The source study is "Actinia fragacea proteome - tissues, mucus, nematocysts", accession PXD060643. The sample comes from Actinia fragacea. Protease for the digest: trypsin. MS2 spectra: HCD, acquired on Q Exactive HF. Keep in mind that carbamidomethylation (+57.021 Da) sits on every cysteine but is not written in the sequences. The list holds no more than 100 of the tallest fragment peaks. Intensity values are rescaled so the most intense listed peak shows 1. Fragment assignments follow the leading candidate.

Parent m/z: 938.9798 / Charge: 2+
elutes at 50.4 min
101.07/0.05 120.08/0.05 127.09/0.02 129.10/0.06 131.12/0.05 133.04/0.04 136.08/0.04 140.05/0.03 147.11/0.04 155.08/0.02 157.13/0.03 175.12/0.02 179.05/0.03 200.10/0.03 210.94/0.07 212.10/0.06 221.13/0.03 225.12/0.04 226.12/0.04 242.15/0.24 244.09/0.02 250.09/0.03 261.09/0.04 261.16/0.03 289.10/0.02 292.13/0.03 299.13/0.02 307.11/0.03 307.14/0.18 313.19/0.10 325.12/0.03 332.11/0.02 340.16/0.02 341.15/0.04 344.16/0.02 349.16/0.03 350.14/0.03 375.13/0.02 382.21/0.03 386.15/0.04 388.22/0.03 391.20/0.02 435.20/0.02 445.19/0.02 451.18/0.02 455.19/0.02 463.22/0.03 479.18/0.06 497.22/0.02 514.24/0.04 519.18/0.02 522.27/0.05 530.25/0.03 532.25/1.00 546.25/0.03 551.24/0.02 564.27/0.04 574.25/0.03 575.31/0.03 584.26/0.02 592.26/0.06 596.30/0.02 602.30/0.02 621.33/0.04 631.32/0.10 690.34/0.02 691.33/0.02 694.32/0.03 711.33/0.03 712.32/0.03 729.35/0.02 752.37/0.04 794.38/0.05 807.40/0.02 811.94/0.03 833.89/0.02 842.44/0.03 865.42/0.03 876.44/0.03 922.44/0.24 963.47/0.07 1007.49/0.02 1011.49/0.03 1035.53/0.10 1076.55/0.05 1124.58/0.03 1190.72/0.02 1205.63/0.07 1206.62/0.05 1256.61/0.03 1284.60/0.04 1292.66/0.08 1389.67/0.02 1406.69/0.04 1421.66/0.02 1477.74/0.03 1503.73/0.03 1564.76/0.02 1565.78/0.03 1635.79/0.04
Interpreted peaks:
147.11: y1 +K
307.14: y2 +C
435.20: y3 +Q
532.25: y4 +P
631.32: y5 +V
794.38: y6 +Y
865.42: y7 +A
922.44: y8 +G
1035.53: y9 +I
1205.63: y11 +GL
1292.66: y12 +S
1406.69: y13 +N
1477.74: y14 +A
1564.76: y15 +S
1635.79: y16 +A
242.15: b2 +LQ
313.19: b3 +A
729.35: b8
842.44: b9 +L
129.10: y1-H2O
514.24: y4-H2O
1389.67: y13-NH3
225.12: b2-NH3
382.21: b4-H2O
711.33: b8-H2O
712.32: b8-NH3
200.10: int QA
226.12: int PQ
289.10: int QC
292.13: int GAY
344.16: int ASAN
386.15: int PQC
391.20: int GAYV
101.07: imm Q
133.04: imm C(cam)
136.08: imm Y
1565.78: y15+i
Candidates, best first:
1. LQASANSGLIGAYVPQCK: 99%
PTMs: only the fixed ones; Molecular formula: C81H133N23O26S; Bond coverage: 16 of 17; Measured neutral mass: 1875.945 Da; Peptide ends: one end was not made by the enzyme